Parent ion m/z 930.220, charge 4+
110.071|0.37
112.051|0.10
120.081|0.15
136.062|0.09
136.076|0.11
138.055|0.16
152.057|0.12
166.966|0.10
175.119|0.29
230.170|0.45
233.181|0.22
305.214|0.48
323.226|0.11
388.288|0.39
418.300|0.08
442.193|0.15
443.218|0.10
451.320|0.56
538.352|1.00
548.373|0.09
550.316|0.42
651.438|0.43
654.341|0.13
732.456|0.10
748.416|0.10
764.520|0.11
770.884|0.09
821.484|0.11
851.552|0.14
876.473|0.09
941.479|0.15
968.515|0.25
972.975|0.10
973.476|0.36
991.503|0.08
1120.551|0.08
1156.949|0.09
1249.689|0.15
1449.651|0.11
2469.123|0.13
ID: [TMTpro]-SGTPTQDEM[Oxidation]MDK[TMTpro]PTSSSVDTM[Oxidation]SLLSK[TMTpro]
Conf.: 45%
Runners-up: [TMTpro]-SGTPTQDEMM[Oxidation]DK[TMTpro]PTSSSVDTM[Oxidation]SLLSK[TMTpro], probability 40%
The site of the modification is ambiguous.
Protein: Regulation of nuclear pre-mRNA domain-containing protein 2 (RPRD2, Q5VT52)
Precursor neutral mass: 3716.851 Da
Explained peaks (first sequence): 451.320 -> y1, 538.352 -> y2, 651.438 -> y3, 764.520 -> y4, 851.552 -> y5, 550.316 -> b3, 748.416 -> b5, 876.473 -> b6, 991.503 -> b7, 1120.551 -> b8, 973.476 -> b12^2+, 1449.651 -> b11-CH4SO, 442.193 -> int. PTQD, 305.214 -> tag ion

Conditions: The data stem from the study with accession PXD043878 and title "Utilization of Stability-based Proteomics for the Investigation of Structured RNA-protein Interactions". The sample was taken from Homo sapiens. Sample conditions: strain: LNCaP; material: nuclear lysate. The protein sample was treated with trypsin for digestion. Instrument = Orbitrap Exploris 480; fragmentation = HCD.